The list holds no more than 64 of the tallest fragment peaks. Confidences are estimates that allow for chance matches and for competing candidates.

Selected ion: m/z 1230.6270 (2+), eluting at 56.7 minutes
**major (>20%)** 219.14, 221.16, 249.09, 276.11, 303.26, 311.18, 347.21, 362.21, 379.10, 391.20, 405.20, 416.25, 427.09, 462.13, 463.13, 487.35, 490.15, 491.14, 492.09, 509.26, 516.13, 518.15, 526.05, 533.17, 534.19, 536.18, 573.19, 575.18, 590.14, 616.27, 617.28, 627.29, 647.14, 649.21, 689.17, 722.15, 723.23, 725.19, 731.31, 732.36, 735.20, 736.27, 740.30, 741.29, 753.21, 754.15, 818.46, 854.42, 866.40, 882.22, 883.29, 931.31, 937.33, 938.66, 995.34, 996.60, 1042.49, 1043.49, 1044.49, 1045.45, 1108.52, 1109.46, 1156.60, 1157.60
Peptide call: AM(+15.99)QDAGYEIIPVNPTIDEALGVK
How sure: 99%
Mods: oxidation on M2; Elemental formula: C108H174N26O37S; Calculated monoisotopic mass: 2459.2254 Da; Error: +5.7 ppm; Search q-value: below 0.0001; Residues the ladder does not order: A1-M2, P11-V12, P14-I16, G21-K23
Explained peaks: 219.14 b2, 303.26 y3, 347.21 b3, 416.25 y4, 462.13 b4, 487.35 y5, 516.13 b5-NH3, 533.17 b5, 573.19 b6-NH3, 590.14 b6, 616.27 y6, 725.19 a7, 731.31 y7, 732.36 y7 iso1, 735.20 b7-H2O, 736.27 b7-NH3, 753.21 b7, 854.42 y16^2, 882.22 b8, 883.29 b8 iso1, 995.34 b9, 1042.49 y10, 1043.49 y10 iso1, 1108.52 b10, 1109.46 b10 iso1, 1156.60 y11, 1157.60 y11 iso1

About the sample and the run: The sample derives from Bacillus subtilis subsp. subtilis NCIB 3610 = ATCC 6051 = DSM 10. Sample conditions: strain: NCIB 3610; material: pellicle biofilm cells; time: 32 h. Digestion of the proteins employed trypsin. Method used for fragmentation: HCD. Fragment masses are of low resolution, good to about 0.5 m/z.